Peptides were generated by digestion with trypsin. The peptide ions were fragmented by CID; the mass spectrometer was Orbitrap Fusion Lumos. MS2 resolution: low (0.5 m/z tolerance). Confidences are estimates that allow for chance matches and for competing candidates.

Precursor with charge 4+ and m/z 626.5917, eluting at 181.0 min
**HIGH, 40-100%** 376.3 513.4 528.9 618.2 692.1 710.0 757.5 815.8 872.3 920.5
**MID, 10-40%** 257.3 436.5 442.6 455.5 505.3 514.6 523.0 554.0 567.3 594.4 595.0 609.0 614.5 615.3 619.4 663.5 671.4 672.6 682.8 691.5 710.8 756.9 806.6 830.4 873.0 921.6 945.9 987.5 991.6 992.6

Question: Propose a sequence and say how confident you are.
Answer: (tmt)-EIFGEDAMGHTIVLFTHK(tmt), probability 99%

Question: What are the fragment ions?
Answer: y1 = 376.3, y2 = 513.4, y2²⁺ = 257.3, y3 = 614.5, y8²⁺ = 594.4, y9³⁺ = 442.6, y10²⁺ = 691.5, y11³⁺ = 505.3, y12³⁺ = 528.9, y13³⁺ = 567.3, b3 = 619.4, b6 = 920.5, b7 = 991.6, b13²⁺ = 815.8, b14²⁺ = 872.3, b15²⁺ = 945.9, b13-H2O²⁺ = 806.6, y11²⁺ or b12-H2O²⁺ = 756.9, y2 iso1 = 514.6, b7 iso1 = 992.6

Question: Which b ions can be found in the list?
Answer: b3, b6, b7, b13, b14 and b15.

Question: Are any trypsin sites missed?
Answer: No site was missed.

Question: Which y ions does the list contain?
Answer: y1, y2, y3, y8, y9, y10, y11, y12 and y13.